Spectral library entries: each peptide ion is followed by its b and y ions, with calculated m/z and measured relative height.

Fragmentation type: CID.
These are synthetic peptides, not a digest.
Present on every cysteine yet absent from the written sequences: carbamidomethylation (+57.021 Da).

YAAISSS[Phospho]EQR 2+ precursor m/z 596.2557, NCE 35
175.119	2	y1
235.108	28	b2
303.178	5	y2
306.145	41	b3
387.145	3	y6++
419.229	24	b4
432.220	4	y3
443.687	3	y7++
479.206	16	y8++
506.261	10	b5
514.724	6	y9++
686.250	17	y5
773.283	100	y6
886.367	25	y7
889.334	2	b8
957.404	26	y8
1017.392	3	b9
1028.441	3	y9

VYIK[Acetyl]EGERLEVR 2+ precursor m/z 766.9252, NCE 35
263.139	4	b2
274.187	37	y2
376.223	1	b3
403.230	2	y3
429.743	7	y7++
509.272	2	b8++
516.314	7	y4
546.329	3	b4
579.317	3	y9++
630.335	4	b10++
635.859	6	y10++
672.415	17	y5
675.371	3	b5
679.869	1	b11++
717.391	3	y11++
732.393	1	b6
858.479	9	y7
861.435	4	b7
987.522	1	y8
1017.536	5	b8
1130.620	6	b9
1157.627	1	y9
1259.663	100	b10
1358.731	19	b11

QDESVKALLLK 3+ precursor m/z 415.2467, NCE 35
147.113	9	y1
244.093	14	b2
260.197	14	y2
279.205	9	y5++
343.252	100	y6++
373.135	55	b3
392.786	18	y7++
436.302	73	y8++
486.365	27	y4
492.772	14	b9++
500.824	55	y9++
549.314	36	b10++
557.402	36	y5
558.337	32	y10++
559.236	23	b5

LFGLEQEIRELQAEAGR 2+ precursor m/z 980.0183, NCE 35
303.178	21	y3
318.181	7	b3
431.265	1	b4
432.220	7	y4
437.225	2	y8++
503.257	14	y5
515.275	6	y9++
543.801	2	b9++
560.308	4	b5
571.817	43	y10++
608.322	4	b10++
631.316	18	y6
636.339	3	y11++
664.864	2	b11++
688.366	4	b6
700.368	78	y12++
728.893	6	b12++
744.400	48	y7
764.412	9	b13++
817.409	12	b7
821.431	8	y14++
828.933	4	b14++
849.942	43	y15++
864.452	2	b15++
873.442	41	y8
892.963	4	b16++
923.476	20	y16++
930.493	13	b8
1029.544	7	y9
1086.594	21	b9
1142.628	26	y10
1215.637	37	b10
1271.670	3	y11
1328.721	23	b11
1399.729	1	y12
1456.779	32	b12
1527.817	18	b13
1528.771	7	y13
1656.859	100	b14
1727.896	6	b15
1784.918	27	b16

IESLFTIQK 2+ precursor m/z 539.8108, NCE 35
243.134	40	b2
275.171	2	y2
330.166	8	b3
388.255	4	y3
418.747	2	y7++
443.250	6	b4
483.269	2	y8++
489.303	21	y4
590.318	6	b5
636.372	31	y5
691.366	1	b6
749.456	9	y6
804.450	1	b7
836.488	100	y7
932.509	5	b8
965.530	3	y8

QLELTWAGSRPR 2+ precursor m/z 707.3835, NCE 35
272.172	40	y2
465.749	20	y8++
522.291	100	y9++
586.812	20	y10++
643.363	60	y6
930.490	20	y8
1142.595	20	b10

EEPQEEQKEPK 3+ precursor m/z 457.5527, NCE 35
244.166	5	y2
379.706	10	y6++
444.227	67	y7++
508.256	8	y8++
556.783	100	y9++

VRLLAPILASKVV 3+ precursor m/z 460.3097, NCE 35
185.134	4	b3++
217.155	2	y2
256.177	1	b2
308.705	27	y6++
325.721	30	b6++
345.250	6	y3
369.261	5	b3
382.263	34	b7++
413.773	15	y8++
432.282	55	y4
438.805	100	b8++
449.292	4	y9++
474.324	41	b9++
482.345	2	b4
503.319	48	y5
517.840	7	b10++
553.382	8	b5
581.887	14	b11++
616.403	25	y6
631.421	52	b12++
640.427	3	y12++
650.435	2	b6
729.487	2	y7
763.519	21	b7

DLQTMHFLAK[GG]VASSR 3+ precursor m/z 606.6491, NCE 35
229.118	5	b2
262.151	6	y2
349.183	41	y3
357.177	3	b3
381.217	19	y6++
416.735	19	y7++
420.220	100	y4
458.225	3	b4
473.277	3	y8++
493.742	3	b8++
519.289	64	y5
529.260	5	b9++
546.812	5	y9++
589.265	7	b5
615.341	4	y10++
650.329	16	b10++
680.861	11	y11++
699.864	12	b11++
726.324	8	b6
731.385	60	y12++
735.382	27	b12++
761.426	13	y6
778.898	8	b13++
795.414	23	y13++
822.414	1	b14++
832.464	11	y7
873.392	5	b7
945.548	2	y8
986.476	26	b8
1057.514	41	b9

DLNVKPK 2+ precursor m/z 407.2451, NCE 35
147.113	7	y1
229.118	28	b2
244.166	24	y2
285.666	3	b5++
293.190	14	y5++
343.161	28	b3
349.732	31	y6++
372.261	28	y3
442.230	10	b4
471.329	34	y4
570.325	21	b5
585.372	100	y5
667.377	3	b6

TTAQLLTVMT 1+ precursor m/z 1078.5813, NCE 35
515.282	2	b5
628.366	16	b6
677.390	2	y6
729.414	10	b7
828.483	100	b8
959.523	75	b9
977.534	3	y9